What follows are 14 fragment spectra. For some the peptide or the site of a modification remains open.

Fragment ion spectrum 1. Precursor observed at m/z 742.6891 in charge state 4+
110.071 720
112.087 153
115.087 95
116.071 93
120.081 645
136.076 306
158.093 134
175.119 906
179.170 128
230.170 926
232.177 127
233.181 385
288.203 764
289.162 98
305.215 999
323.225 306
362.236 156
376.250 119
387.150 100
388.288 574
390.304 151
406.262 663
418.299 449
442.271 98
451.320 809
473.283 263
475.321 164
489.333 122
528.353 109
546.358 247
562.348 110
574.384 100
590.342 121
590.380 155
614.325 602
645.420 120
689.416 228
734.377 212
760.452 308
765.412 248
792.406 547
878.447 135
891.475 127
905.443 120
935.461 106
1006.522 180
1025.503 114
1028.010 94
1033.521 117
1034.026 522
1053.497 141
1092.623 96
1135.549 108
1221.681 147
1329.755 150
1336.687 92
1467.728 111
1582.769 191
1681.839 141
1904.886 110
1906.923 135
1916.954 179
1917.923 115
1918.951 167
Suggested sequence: (tmtpro)-GLVDK(tmtpro)FNQGMVDTAK(tmtpro)K(tmtpro)
Estimated probability: 0.90
Ions assigned: {"305.215": "whole tag", "451.320": "y1", "120.081": "Imm-F", "760.452": "y12(3+)", "689.416": "b4", "475.321": "b2", "362.236": "b1", "528.353": "y4(2+)", "574.384": "b3"}

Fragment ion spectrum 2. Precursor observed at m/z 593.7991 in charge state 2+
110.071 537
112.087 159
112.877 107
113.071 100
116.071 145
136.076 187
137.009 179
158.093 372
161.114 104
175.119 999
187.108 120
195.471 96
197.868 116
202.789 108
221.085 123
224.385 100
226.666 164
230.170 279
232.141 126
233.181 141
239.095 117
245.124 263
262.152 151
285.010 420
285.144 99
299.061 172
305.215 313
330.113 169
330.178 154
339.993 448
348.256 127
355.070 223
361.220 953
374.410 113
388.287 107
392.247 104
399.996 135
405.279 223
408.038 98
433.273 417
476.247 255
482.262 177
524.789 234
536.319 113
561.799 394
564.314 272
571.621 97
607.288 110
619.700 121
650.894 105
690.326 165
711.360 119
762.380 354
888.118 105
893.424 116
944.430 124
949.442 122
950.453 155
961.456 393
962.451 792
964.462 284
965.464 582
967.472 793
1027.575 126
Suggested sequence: (tmtpro)-QMM(ox)DVSR
Estimated probability: 0.80
Could also be: (tmtpro)-QM(ox)MDVSR, 0.20
These differ only in where the modification sits.
Ions assigned for the leading candidate: {"175.119": "y1", "361.220": "y3", "433.273": "b1", "561.799": "precursor-64(2+)", "158.093": "y1-17", "762.380": "b4-64", "305.215": "whole tag", "564.314": "b2", "245.124": "y2-17", "476.247": "y4", "405.279": "a1", "690.326": "y6-64", "112.087": "Imm-R-17", "262.152": "y2", "536.319": "a2"}

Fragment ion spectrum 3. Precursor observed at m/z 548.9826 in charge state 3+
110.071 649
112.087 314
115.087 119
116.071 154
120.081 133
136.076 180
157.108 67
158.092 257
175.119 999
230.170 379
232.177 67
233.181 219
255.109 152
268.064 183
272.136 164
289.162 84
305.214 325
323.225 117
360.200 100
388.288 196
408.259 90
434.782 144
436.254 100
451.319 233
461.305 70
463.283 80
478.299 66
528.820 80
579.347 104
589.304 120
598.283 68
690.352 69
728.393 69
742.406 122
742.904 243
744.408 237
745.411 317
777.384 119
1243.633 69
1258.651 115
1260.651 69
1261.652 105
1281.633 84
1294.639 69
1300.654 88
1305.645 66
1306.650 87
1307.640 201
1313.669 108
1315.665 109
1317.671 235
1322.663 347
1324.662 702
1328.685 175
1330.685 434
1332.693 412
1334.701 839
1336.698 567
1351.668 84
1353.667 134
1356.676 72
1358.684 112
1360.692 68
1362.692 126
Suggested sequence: (tmtpro)-MK(tmtpro)STTQANR
Estimated probability: 0.99
Ions assigned: {"175.119": "y1", "305.214": "whole tag", "112.087": "Imm-R-17", "158.092": "y1-17", "272.136": "y2-17", "434.782": "b2(2+)", "589.304": "y5", "777.384": "y7", "579.347": "b5(2+)", "436.254": "b1", "360.200": "y3", "408.259": "a1", "289.162": "y2", "528.820": "b4(2+)", "690.352": "y6", "157.108": "y1-18", "478.299": "b3(2+)"}

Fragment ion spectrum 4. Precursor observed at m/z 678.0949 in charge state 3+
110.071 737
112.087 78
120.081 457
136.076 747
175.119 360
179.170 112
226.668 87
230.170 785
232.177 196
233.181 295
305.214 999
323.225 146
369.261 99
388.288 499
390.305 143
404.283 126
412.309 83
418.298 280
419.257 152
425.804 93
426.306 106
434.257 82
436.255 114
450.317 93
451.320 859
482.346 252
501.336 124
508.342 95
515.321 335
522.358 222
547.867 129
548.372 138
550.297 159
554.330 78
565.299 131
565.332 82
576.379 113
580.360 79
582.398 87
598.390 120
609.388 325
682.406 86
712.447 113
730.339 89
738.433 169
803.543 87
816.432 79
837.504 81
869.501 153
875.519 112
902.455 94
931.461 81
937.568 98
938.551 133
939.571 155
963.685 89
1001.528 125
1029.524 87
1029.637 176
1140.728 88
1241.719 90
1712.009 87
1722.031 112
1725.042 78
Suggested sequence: (tmtpro)-K(tmtpro)LLMTVESAK(tmtpro)
Estimated probability: 0.99
Ions assigned: {"305.214": "whole tag", "451.320": "y1", "609.388": "y3", "482.346": "b3(2+)", "522.358": "y2", "738.433": "y4", "419.257": "y5(2+)", "548.372": "b4(2+)+i", "938.551": "y6", "547.867": "b4(2+)", "598.390": "b5(2+)", "712.447": "b7(2+)", "369.261": "b1(2+)", "425.804": "b2(2+)", "963.685": "b3", "837.504": "y5"}

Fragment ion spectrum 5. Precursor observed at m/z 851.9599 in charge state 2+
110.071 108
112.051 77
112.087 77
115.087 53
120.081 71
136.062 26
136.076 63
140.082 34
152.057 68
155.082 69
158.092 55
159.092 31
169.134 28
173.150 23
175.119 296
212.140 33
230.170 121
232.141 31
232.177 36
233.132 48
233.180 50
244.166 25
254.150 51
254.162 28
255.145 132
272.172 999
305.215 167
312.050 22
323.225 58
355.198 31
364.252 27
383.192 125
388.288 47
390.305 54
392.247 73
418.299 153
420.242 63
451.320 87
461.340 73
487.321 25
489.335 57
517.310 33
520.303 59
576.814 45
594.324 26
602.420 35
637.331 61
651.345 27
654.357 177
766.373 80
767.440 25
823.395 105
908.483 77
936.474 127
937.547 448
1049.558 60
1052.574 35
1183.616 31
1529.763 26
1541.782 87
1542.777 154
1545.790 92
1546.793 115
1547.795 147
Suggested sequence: (tmtpro)-SQMDGLIPGVEPR
Estimated probability: 0.99
Ions assigned: {"272.172": "y2", "937.547": "y9", "175.119": "y1", "654.357": "y6", "305.215": "whole tag", "255.145": "y2-17", "936.474": "b6", "383.192": "internal PGVE", "823.395": "b5", "766.373": "b4", "112.087": "Imm-R-17", "908.483": "a6", "392.247": "b1", "155.082": "internal PG", "637.331": "y6-17", "1049.558": "b7", "520.303": "b2", "158.092": "y1-17", "254.150": "internal PGV", "1052.574": "y10", "1183.616": "y11", "254.162": "y2-18", "651.345": "b3", "364.252": "a1", "767.440": "y7"}

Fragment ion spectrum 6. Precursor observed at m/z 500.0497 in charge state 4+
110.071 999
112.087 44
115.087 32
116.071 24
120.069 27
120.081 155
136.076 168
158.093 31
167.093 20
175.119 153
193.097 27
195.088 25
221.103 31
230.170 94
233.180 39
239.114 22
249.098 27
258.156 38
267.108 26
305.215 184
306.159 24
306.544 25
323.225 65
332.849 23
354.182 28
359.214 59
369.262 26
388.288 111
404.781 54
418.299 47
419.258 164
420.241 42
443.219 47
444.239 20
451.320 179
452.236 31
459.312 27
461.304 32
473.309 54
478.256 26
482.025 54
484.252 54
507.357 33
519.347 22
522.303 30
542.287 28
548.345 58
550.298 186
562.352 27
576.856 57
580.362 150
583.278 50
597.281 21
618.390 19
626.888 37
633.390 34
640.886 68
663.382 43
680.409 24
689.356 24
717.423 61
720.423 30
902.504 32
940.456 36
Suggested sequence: (tmtpro)-NMLK(tmtpro)GQHEK(tmtpro)
Estimated probability: 0.99
Ions assigned: {"110.071": "Imm-H", "550.298": "b2", "305.215": "whole tag", "451.320": "y1", "419.258": "b1", "580.362": "y2", "640.886": "b6(2+)", "717.423": "y3", "359.214": "y3(2+)", "548.345": "b4(2+)", "576.856": "b5(2+)", "663.382": "b3", "902.504": "y5", "522.303": "a2", "562.352": "y2-18", "249.098": "internal HE-18", "267.108": "internal HE", "239.114": "internal HE-28", "618.390": "internal K(tmtpro)GQ"}

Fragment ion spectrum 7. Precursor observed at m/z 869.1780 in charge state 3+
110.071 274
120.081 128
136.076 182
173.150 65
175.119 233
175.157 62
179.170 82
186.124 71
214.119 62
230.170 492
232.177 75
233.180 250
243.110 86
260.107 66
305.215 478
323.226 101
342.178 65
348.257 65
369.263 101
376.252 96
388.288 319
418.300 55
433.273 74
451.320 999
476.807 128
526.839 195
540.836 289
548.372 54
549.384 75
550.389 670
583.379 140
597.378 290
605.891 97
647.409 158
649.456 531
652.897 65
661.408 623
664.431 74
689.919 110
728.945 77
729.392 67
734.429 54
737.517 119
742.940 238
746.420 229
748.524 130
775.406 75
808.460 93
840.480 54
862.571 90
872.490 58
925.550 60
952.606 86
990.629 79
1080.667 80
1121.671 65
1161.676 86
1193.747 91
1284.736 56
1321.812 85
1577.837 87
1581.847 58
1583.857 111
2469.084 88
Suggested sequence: (tmtpro)-K(tmtpro)TNQLQYMQNVVVK(tmtpro)
Estimated probability: 0.99
Ions assigned: {"451.320": "y1", "550.389": "y2", "661.408": "b6(2+)", "649.456": "y3", "305.215": "whole tag", "597.378": "b5(2+)", "540.836": "b4(2+)", "742.940": "b7(2+)", "136.076": "Imm-Y", "748.524": "y4", "476.807": "b3(2+)", "737.517": "b1", "369.263": "b1(2+)", "808.460": "b8(2+)", "1193.747": "b5", "862.571": "y5", "952.606": "b3", "243.110": "internal NQ", "1321.812": "b6", "1080.667": "b4", "990.629": "y6", "186.124": "internal NV-28", "260.107": "internal MQ", "652.897": "b6-17(2+)", "1121.671": "y7", "342.178": "internal QNV", "214.119": "internal NV", "872.490": "b9(2+)", "1284.736": "y8", "734.429": "b7-17(2+)"}

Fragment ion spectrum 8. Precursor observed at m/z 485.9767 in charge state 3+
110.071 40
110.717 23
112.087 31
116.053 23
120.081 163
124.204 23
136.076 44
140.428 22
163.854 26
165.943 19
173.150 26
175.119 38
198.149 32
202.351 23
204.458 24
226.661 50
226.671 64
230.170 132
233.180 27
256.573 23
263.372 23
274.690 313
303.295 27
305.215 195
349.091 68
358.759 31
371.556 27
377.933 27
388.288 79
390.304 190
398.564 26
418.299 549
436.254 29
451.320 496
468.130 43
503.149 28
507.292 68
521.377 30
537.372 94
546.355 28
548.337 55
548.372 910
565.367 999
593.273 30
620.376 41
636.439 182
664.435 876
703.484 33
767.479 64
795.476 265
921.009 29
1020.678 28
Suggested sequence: (tmtpro)-IFVMIPK(tmtpro)
Estimated probability: 0.98
Ions assigned: {"565.367": "b2", "548.372": "y2", "664.435": "b3", "418.299": "b1", "451.320": "y1", "274.690": "y2(2+)", "795.476": "b4", "305.215": "whole tag", "390.304": "a1", "636.439": "a3", "120.081": "Imm-F", "537.372": "a2", "767.479": "a4"}

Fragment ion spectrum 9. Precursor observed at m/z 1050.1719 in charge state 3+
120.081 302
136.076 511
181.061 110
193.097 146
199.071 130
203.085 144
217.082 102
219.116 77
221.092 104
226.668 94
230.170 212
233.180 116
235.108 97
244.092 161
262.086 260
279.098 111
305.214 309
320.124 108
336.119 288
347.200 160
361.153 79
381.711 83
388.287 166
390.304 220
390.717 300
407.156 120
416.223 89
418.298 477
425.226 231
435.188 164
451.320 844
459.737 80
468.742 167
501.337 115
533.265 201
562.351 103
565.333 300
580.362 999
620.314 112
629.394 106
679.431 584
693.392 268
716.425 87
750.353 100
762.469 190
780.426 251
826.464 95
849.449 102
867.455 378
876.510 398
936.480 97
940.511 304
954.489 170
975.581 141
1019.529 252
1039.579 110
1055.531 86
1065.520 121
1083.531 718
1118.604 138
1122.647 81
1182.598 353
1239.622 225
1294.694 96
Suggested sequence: (tmtpro)-IM(ox)QSSSEVGYDAMAGDFVNM(ox)VEK(tmtpro)
Estimated probability: 0.99
Ions assigned: {"580.362": "y2", "451.320": "y1", "1083.531": "b7", "679.431": "y3", "136.076": "Imm-Y", "418.298": "b1", "876.510": "y5-64", "867.455": "b5", "1182.598": "b8", "305.214": "whole tag", "940.511": "y5", "120.081": "Imm-F", "565.333": "b2", "336.119": "internal GYD", "693.392": "b3", "262.086": "internal NM(ox)", "1019.529": "b7-64", "780.426": "b4", "1239.622": "b9", "390.304": "a1", "762.469": "y4-64", "954.489": "b6", "435.188": "internal VGYD", "244.092": "internal AGD", "193.097": "internal GY-28", "203.085": "internal AM", "975.581": "y6-64", "1118.604": "b8-64", "199.071": "internal SE-18", "1065.520": "b7-18", "407.156": "internal GYDA", "501.337": "b2-64", "279.098": "internal YD", "1039.579": "y6", "320.124": "internal GDF", "629.394": "b3-64", "221.092": "internal GY", "562.351": "y2-18", "217.082": "internal SE", "849.449": "b5-18", "936.480": "b6-18", "1294.694": "y9-64", "826.464": "y4", "716.425": "b4-64", "1055.531": "a7", "1122.647": "y7-64", "361.153": "internal VNM(ox)"}

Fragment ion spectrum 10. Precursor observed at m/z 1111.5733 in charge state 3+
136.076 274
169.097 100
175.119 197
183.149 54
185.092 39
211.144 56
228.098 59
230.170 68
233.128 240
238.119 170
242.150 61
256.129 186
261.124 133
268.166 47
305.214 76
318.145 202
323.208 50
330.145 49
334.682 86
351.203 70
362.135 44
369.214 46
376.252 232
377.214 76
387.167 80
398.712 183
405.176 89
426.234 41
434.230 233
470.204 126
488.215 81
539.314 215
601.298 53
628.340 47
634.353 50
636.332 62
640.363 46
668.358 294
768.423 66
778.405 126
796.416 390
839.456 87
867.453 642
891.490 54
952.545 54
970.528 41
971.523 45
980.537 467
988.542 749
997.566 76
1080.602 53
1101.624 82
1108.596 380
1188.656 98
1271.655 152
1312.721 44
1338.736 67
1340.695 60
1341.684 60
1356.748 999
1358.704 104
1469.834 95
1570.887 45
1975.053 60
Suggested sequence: (tmtpro)-AYEQALQYSPYGSTLPASLPLGSASVTTR
Estimated probability: 0.99
Ions assigned: {"1356.748": "y14", "988.542": "y10", "867.453": "b5", "980.537": "b6", "796.416": "b4", "1108.596": "b7", "668.358": "b3", "136.076": "Imm-Y", "233.128": "internal PY-28", "376.252": "b1", "539.314": "b2", "318.145": "internal PYG", "175.119": "y1", "256.129": "internal PAS", "238.119": "internal PAS-18", "1271.655": "b8", "261.124": "internal PY", "778.405": "y8", "169.097": "internal PA", "1188.656": "y12", "1469.834": "y15", "405.176": "internal SPYG", "839.456": "a5", "1101.624": "y11", "377.214": "y3", "305.214": "whole tag", "1338.736": "y14-18", "768.423": "a4", "242.150": "internal LQ", "1975.053": "y20", "211.144": "internal LP", "183.149": "internal LP-28", "952.545": "a6", "891.490": "y9", "1080.602": "a7", "634.353": "y6", "268.166": "internal PLG", "369.214": "internal LPAS", "640.363": "a3", "1570.887": "y16", "971.523": "y10-17", "426.234": "internal PLGSA", "970.528": "y10-18", "185.092": "internal SP"}

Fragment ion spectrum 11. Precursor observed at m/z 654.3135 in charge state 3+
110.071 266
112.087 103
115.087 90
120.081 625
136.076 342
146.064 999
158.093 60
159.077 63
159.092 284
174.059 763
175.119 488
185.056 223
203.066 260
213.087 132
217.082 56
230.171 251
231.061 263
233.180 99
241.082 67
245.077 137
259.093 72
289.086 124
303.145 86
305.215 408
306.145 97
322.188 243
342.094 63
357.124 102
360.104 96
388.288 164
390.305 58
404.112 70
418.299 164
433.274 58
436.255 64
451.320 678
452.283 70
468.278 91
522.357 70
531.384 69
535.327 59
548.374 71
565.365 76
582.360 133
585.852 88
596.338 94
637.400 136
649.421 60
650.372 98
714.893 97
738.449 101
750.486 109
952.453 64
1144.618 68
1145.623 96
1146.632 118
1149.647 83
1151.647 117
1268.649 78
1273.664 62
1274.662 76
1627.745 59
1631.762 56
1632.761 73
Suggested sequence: (ac)-MDDEEETYRLWK(tmtpro)
Estimated probability: 0.99
Ions assigned: {"146.064": "a1", "174.059": "b1", "451.320": "y1", "305.215": "whole tag", "136.076": "Imm-Y", "159.092": "Imm-W", "637.400": "y2", "289.086": "b2", "750.486": "y3", "112.087": "Imm-R-17", "650.372": "y7(2+)", "714.893": "y8(2+)", "360.104": "internal DDE", "585.852": "y6(2+)", "404.112": "b3", "342.094": "internal DDE-18", "535.327": "y5(2+)"}

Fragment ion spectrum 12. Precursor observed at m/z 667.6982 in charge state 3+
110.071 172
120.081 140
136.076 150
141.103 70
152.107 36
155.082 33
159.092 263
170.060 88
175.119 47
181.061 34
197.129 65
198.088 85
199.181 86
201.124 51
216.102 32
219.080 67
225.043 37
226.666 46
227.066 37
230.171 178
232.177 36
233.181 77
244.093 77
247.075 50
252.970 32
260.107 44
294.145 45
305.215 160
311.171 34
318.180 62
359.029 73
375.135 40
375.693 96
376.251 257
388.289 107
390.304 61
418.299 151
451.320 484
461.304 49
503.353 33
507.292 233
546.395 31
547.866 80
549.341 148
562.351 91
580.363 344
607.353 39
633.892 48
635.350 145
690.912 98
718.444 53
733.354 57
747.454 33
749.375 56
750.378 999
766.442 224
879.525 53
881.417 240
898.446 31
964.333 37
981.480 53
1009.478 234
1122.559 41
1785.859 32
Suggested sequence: (tmtpro)-AMQDMQLLWEK(tmtpro)
Estimated probability: 0.99
Ions assigned: {"750.378": "b4", "451.320": "y1", "580.363": "y2", "159.092": "Imm-W", "376.251": "b1", "881.417": "b5", "1009.478": "b6", "507.292": "b2", "766.442": "y3", "305.215": "whole tag", "635.350": "b3", "562.351": "y2-18", "244.093": "internal QD", "219.080": "internal DM-28", "733.354": "b4-17", "981.480": "a6", "879.525": "y4", "247.075": "internal DM", "260.107": "internal MQ", "1122.559": "b7", "375.135": "internal MQD", "607.353": "a3"}

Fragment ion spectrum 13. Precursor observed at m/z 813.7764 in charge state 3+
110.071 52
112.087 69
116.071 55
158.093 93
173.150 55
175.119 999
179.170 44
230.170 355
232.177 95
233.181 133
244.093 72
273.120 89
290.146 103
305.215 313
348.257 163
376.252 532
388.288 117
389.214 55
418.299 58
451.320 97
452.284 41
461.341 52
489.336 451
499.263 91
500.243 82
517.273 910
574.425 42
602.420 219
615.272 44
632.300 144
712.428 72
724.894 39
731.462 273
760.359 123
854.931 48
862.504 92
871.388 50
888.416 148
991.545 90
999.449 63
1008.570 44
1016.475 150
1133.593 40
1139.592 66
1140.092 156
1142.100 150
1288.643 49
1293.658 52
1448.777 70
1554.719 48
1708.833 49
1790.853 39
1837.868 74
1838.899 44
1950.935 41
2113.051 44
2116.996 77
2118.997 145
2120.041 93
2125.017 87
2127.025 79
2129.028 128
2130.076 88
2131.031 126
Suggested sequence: (tmtpro)-ALIEMEK(tmtpro)QQQDQVDR
Estimated probability: 0.99
Ions assigned: {"175.119": "y1", "517.273": "y4", "376.252": "b1", "489.336": "b2", "305.215": "whole tag", "731.462": "b4", "602.420": "b3", "348.257": "a1", "1016.475": "y8", "888.416": "y7", "632.300": "y5", "760.359": "y6", "290.146": "y2", "158.093": "y1-17", "862.504": "b5", "499.263": "y4-18", "991.545": "b6", "273.120": "y2-17", "500.243": "y4-17", "712.428": "b7(2+)", "244.093": "internal QD", "1448.777": "y9", "112.087": "Imm-R-17", "999.449": "y8-17", "389.214": "y3", "461.341": "a2", "871.388": "y7-17", "854.931": "y11(2+)", "615.272": "y5-17", "574.425": "a3", "724.894": "y9(2+)"}

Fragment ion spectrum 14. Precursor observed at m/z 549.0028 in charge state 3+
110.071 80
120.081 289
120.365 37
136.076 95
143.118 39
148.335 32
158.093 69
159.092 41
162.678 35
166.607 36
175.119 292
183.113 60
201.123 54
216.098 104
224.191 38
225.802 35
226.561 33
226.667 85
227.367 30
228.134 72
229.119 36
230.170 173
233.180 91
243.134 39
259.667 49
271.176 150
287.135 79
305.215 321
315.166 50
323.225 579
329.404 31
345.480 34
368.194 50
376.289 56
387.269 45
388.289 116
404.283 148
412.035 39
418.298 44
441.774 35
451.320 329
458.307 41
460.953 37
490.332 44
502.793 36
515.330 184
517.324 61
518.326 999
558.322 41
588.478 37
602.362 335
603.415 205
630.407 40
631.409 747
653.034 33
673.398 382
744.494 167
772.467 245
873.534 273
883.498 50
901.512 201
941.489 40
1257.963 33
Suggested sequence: (tmtpro)-VNILEVASGAVLR
Estimated probability: 0.99
Ions assigned: {"518.326": "b2", "631.409": "b3", "673.398": "y7", "602.362": "y6", "305.215": "whole tag", "175.119": "y1", "873.534": "b5", "772.467": "y8", "603.415": "a3", "901.512": "y9", "515.330": "y5", "744.494": "b4", "271.176": "y2-17", "404.283": "b1", "216.098": "internal ASG", "287.135": "internal ASGA", "228.134": "internal NI", "158.093": "y1-17", "376.289": "a1", "201.123": "internal EV-28", "883.498": "y9-18", "315.166": "internal VASG", "387.269": "y3", "490.332": "a2", "458.307": "y4", "243.134": "internal LE", "229.119": "internal EV"}

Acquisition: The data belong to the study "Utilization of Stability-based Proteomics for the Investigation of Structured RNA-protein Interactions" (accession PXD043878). The sample was sourced from Homo sapiens. The sample: strain: LNCaP; material: nuclear lysate. The digestion used trypsin. Instrument used: Orbitrap Exploris 480. Fragmentation used: HCD.